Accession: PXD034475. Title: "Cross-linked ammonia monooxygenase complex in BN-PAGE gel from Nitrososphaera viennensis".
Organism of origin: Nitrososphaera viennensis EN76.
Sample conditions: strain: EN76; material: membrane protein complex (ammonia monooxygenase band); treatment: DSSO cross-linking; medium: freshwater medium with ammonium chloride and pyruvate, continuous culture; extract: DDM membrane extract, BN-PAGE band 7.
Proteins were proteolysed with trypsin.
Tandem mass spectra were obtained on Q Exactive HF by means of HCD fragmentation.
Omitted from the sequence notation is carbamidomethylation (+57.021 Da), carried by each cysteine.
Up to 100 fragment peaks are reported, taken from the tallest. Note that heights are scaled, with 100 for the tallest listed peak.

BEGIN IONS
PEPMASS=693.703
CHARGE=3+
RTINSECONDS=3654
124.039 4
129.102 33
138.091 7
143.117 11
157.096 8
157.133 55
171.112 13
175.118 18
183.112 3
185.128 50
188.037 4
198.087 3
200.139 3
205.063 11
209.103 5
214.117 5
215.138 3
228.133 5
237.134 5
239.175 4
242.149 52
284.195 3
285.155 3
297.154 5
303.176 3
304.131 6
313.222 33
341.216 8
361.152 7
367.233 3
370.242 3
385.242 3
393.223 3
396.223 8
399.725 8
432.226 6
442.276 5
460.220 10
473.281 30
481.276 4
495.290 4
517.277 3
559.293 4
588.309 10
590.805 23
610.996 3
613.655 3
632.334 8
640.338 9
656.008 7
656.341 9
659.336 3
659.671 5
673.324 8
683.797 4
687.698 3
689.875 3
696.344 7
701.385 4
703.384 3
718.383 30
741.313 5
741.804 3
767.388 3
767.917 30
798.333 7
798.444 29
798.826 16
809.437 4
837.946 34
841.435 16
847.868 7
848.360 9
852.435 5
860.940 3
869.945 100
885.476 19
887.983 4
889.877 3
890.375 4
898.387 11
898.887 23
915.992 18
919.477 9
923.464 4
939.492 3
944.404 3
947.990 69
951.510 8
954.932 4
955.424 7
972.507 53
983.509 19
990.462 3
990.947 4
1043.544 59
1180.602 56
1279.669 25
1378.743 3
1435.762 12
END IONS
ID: LAGVGM[+15.9949]VGVVHASSPLDAVQR
Confidence in the match: near certain
Alternatives: nothing close
Calculated monoisotopic mass: 2078.0943 Da | Matched intensity: 80% | Bond coverage: 19 of 20 | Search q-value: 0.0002 | Organism: Nitrososphaera viennensis | Measured neutral mass: 2078.087 Da | Order not shown by the fragments: A18-V19
Marked peaks: 129.102 = int GV-CO, 143.117 = int AV-CO, 157.096 = int GV, 157.133 = a(2), 171.112 = int AV, 175.118 = y(1), 185.128 = b(2), 200.139 = int VQ-CO, 205.063 = int GM[+15.9949], 209.103 = int HA, 214.117 = int GVG, 228.133 = int VQ, 237.134 = int VH, 242.149 = b(3), 285.155 = int AGVG, 303.176 = y(2), 304.131 = int VGM[+15.9949], 313.222 = a(4), 341.216 = b(4), 361.152 = int GVGM[+15.9949], 393.223 = int GVVH, 399.725 = y(7)++, 473.281 = y(4), 481.276 = b(6)-CH4SO, 588.309 = y(5), 590.805 = y(11)++, 640.338 = y(12)++, 656.008 = y(20)+++, 656.341 = y(20)+++ 13C, 687.698 = parent-H2O+++, 689.875 = y(13)++, 701.385 = y(6), 718.383 = y(14)++, 767.917 = y(15)++, 798.444 = y(7), 809.437 = y(16)-CH4SO++, 837.946 = y(17)-CH4SO++, 841.435 = y(16)++, 860.940 = y(17)-H2O++, 869.945 = y(17)++, 885.476 = y(8), 915.992 = y(19)-CH4SO++, 919.477 = y(18)++, 947.990 = y(19)++, 951.510 = y(20)-CH4SO++, 972.507 = y(9), 983.509 = y(20)++, 1043.544 = y(10), 1180.602 = y(11), 1279.669 = y(12), 1378.743 = y(13), 1435.762 = y(14)